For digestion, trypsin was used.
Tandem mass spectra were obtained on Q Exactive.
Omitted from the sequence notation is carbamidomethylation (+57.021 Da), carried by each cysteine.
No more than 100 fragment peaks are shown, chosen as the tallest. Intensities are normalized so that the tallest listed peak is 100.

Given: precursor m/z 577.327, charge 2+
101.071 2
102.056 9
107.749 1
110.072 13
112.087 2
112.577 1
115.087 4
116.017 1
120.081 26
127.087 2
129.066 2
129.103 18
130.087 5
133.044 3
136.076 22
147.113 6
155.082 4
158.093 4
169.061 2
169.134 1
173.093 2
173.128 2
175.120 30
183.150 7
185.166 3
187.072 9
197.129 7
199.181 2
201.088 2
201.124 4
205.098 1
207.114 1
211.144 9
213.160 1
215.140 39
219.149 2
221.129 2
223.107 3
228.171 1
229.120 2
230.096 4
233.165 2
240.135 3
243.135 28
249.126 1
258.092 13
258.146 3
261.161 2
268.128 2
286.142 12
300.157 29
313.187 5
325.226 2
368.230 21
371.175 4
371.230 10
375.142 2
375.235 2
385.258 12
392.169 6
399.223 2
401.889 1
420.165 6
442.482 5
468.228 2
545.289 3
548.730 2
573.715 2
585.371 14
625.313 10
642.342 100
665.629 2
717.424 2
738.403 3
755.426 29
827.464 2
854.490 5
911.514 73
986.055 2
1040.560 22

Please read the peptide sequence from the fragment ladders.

From precursor m/z 577.327 and charge 2+, the neutral mass comes to 1152.639 Da.

Reading from the C-terminal end, the y series starts at water plus a proton (19.018):
y1 175.120: +156.102 = R
y3 385.258: +210.138 = a gap that may be L/I + P (this step gives no order)
y4 545.289: +160.031 = C(+57.02)
y5 642.342: +97.053 = P
y6 755.426: +113.084 = L/I
y7 854.490: +99.064 = V
y8 911.514: +57.024 = G
y9 1040.560: +129.046 = E
End of the y ladder to MH+: 113.09 = L/I

With a proton (1.007) as the starting point, the b ladder from the N-terminus reads:
b2 243.135: +242.128 = a gap that may be E + L/I, or K + N (this step gives no order)
b3 300.157: +57.022 = G
b4 399.223: +99.066 = V

These steps get as far as LEGVLPC[gap 210.138]R, leaving the gaps open. L = Leu or Ile.

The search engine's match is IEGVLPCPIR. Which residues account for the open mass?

PI weighs 210.137, for the gap of 210.138.
The peptide's calculated mass is 1152.633 Da.

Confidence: 99%
Fragment annotation: y1 (175.120), y3 (385.258), y4 (545.289), y5 (642.342), y6 (755.426), y7 (854.490), y8 (911.514), y9 (1040.560), b2 (243.135), b3 (300.157), b4 (399.223), y1-17 (158.093), y3-17 (368.230), y5-17 (625.313), y6-17 (738.403), a2 (215.140), a4 (371.230), internal EG-18 (169.061), internal LP-28 (183.150), internal VL-28 (185.166), internal EG (187.072), internal LP (211.144), internal VL (213.160), internal PC-28 (230.096), internal PC (258.092), internal EGV-18 (268.128), internal EGV (286.142), internal LPC (371.175), internal LPCP (468.228), imm E (102.056), imm R-17 (112.087), imm C(cam) (133.044)